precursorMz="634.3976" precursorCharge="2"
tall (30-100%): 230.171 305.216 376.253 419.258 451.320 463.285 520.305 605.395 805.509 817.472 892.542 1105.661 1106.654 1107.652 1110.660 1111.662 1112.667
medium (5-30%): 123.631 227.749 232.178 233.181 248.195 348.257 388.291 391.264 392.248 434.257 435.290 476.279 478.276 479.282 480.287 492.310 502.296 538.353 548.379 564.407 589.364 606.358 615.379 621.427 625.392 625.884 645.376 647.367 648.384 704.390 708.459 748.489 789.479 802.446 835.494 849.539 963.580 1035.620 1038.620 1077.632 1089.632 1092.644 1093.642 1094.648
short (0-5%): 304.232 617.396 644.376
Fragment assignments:
  451.320 y1
  564.407 y2
  621.427 y3
  708.459 y4
  805.509 y5
  892.542 y6
  376.253 b1
  463.285 b2
  647.367 b4
  704.390 b5
  817.472 b6
  348.257 a1
  435.290 a2
  789.479 a6
  625.392 precursor-H2O++
  625.884 precursor-NH3++
  305.216 whole tag
Peptide call: (tmtpro)-ASPSGLK(tmtpro) (0.99)
Mods: a TMTpro tag on the N-terminus and a TMTpro tag on K7; Formula: C44[13C]14H100N10[15N]4O16; Calculated mass: 1266.7793 Da; Error: +1.1 ppm; Bond coverage: 6 of 6; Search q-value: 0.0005; Taxon: Homo sapiens

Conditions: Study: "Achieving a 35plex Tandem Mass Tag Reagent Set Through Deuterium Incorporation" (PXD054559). Organism of origin: Homo sapiens. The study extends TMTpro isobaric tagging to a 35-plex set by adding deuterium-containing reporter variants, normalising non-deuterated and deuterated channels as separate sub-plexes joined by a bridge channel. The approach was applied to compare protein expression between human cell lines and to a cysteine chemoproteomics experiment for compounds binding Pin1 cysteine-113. Conditions of this sample: material: cells. Protease used: trypsin. For these spectra the fragmentation method was HCD.